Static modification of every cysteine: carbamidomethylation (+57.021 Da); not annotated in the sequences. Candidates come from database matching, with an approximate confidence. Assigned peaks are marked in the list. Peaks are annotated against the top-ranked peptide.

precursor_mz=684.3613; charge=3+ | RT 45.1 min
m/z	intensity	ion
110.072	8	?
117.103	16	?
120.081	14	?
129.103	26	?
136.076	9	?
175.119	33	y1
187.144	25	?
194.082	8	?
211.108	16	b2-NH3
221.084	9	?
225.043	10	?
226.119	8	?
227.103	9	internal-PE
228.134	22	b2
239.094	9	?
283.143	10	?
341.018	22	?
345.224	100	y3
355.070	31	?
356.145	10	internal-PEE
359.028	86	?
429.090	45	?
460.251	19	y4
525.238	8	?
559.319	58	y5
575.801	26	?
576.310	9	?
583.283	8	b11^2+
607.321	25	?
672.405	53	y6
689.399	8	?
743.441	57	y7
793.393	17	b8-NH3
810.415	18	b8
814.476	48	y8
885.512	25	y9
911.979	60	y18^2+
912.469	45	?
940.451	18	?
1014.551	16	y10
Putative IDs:
  VQGQRPGSPEEAAALVDGLR isolated at M+1 (confidence 0.90)
Monoisotopic mass: 2049.0603 Da
Share of listed intensity explained: 55%
Cleavages seen: 11 of 19
Protein: Myeloid zinc finger 1 (MZF1, P28698)
Species: Homo sapiens

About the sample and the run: Species: Homo sapiens. Peptides were produced with trypsin as the protease. Fragmentation type: HCD.